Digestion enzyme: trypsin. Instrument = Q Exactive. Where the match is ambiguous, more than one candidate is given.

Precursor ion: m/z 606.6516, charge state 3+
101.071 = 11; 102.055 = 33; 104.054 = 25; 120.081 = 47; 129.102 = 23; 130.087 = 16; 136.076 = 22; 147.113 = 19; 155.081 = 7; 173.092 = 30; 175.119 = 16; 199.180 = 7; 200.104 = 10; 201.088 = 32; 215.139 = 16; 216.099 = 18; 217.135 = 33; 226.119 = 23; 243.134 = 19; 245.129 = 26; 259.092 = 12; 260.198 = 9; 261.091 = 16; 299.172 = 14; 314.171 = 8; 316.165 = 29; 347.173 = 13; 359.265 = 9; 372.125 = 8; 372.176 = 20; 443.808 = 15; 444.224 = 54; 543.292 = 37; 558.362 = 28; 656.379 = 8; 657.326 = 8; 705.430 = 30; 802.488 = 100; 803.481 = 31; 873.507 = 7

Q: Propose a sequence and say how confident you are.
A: AELEEMEIAPFAQVIK, very high, 99%

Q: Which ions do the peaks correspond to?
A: 101.071 is imm Q, 102.055 is imm E, 104.054 is imm M, 120.081 is imm F, 129.102 is y1-H2O, 130.087 is y1-NH3, 147.113 is y1, 173.092 is a2, 200.104 is int. AQ, 201.088 is b2, 215.139 is int. EL-CO, 217.135 is int. PF-CO, 243.134 is int. EL, 245.129 is int. PF, 259.092 is int. EE, 260.198 is y2, 261.091 is int. EM, 299.172 is int. AQV, 314.171 is b3, 316.165 is int. APF, 347.173 is int. FAQ, 359.265 is y3, 372.176 is int. ELE, 444.224 is int. PFAQ, 543.292 is int. PFAQV, 558.362 is y5, 656.379 is int. PFAQVI, 705.430 is y6, 802.488 is y7, 873.507 is y8

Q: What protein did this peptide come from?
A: Glycoside hydrolase family 3 N-terminal domain-containing protein (HMPREF9195_02021, A0AA87NL36, Treponema medium), residues 199 to 214.

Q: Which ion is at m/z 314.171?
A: m/z 314.171 is assigned as b3, that is, the first 3 residues (AEL), charge 1+.

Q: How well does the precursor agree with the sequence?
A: With a calculated m/z of 606.6500, the error comes to +2.7 ppm.

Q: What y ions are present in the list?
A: y1, y2, y3, y5, y6, y7 and y8.